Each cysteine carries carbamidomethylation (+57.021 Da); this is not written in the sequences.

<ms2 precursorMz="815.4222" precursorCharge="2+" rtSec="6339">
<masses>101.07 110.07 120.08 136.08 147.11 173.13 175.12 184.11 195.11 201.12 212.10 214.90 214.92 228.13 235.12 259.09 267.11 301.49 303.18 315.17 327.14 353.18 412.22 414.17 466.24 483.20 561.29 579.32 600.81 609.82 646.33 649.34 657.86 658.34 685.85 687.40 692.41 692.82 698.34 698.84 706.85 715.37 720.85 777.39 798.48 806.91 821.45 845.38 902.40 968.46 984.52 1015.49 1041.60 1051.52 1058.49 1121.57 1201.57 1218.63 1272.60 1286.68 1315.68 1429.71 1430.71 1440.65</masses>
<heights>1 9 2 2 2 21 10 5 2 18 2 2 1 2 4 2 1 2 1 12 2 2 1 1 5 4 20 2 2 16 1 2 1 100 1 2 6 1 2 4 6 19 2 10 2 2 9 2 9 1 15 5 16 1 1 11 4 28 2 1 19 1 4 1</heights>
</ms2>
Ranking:
#1 SINPPHYELIYQR [99%]
Calculated monoisotopic mass: 1628.8311 Da
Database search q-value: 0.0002
Protein's organism: Gallus gallus
Fragment matches:
175.12	y1
303.18	y2
466.24	y3
579.32	y4
692.41	y5
821.45	y6
984.52	y7
1121.57	y8
561.29	y8²⁺
1218.63	y9
609.82	y9²⁺
1315.68	y10
658.34	y10²⁺
1429.71	y11
715.37	y11²⁺
201.12	b2
315.17	b3
412.22	b4
646.33	b6
1051.52	b9
600.81	y9-H2O²⁺
649.34	y10-H2O²⁺
706.85	y11-NH3²⁺
173.13	a2
806.91	p-NH3²⁺
184.11	NP-CO internal
195.11	PP internal
212.10	NP internal
228.13	IN internal
235.12	PH internal
101.07	immonium Q
110.07	immonium H
136.08	immonium Y

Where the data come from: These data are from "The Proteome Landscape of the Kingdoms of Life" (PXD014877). Protease for the digest: trypsin. Instrument: Q Exactive (fragmentation by HCD).